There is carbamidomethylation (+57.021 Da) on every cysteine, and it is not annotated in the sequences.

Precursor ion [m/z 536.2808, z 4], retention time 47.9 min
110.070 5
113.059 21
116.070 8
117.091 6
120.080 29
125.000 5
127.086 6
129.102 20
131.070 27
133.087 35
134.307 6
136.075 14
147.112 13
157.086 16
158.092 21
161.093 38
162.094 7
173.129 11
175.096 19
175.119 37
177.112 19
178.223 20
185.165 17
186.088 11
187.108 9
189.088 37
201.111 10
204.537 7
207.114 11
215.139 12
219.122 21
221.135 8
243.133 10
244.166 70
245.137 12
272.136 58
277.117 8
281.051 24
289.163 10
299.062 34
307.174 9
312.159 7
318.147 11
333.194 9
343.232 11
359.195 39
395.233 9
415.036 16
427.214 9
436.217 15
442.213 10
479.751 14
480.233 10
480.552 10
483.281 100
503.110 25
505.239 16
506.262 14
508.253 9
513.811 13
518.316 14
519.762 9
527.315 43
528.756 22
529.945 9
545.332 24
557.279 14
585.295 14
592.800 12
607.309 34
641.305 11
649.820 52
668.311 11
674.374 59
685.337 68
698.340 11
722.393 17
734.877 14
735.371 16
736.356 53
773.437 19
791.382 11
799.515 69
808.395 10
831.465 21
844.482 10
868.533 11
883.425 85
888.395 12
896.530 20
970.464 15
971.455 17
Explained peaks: 147.112 y1 | 244.166 y2 | 343.232 y3 | 545.332 y5 | 674.374 y6 | 773.437 y7 | 844.482 y8 | 186.088 b2 | 888.395 b9 | 528.756 b11^2+ | 585.295 b12^2+ | 649.820 b13^2+ | 685.337 b14^2+ | 734.877 b15^2+ | 129.102 y1-H2O | 527.315 y5-H2O | 641.305 b13-NH3^2+ | 158.092 a2 | 110.070 immonium H
Best candidate: NASVNAHHGPALEAVETTVPK
Conf.: near certain, 99%
PTMs: none
Backbone bonds with an ion: 11 of 20
Likely co-fragmented peptide: TSFETFPDK, 2+, precursor 536.25. Ions: 189.088 b2 | 359.195 y3 | 506.262 y4 | 607.309 y5 | 736.356 y6 | 883.425 y7

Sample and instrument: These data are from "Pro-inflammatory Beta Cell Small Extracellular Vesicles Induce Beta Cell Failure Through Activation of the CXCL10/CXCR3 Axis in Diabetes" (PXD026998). The origin of the sample is Mus musculus. Pelleted small EVs lysed in 2% SDS, BCA quantified, trypsin digested overnight; nanoLC-MS/MS on Orbitrap Fusion Lumos in data-dependent mode; MaxQuant/Andromeda search against mouse SwissProt, label-free with match between runs. The proteins had been digested by trypsin. Instrument and fragmentation method: Orbitrap Fusion Lumos, HCD.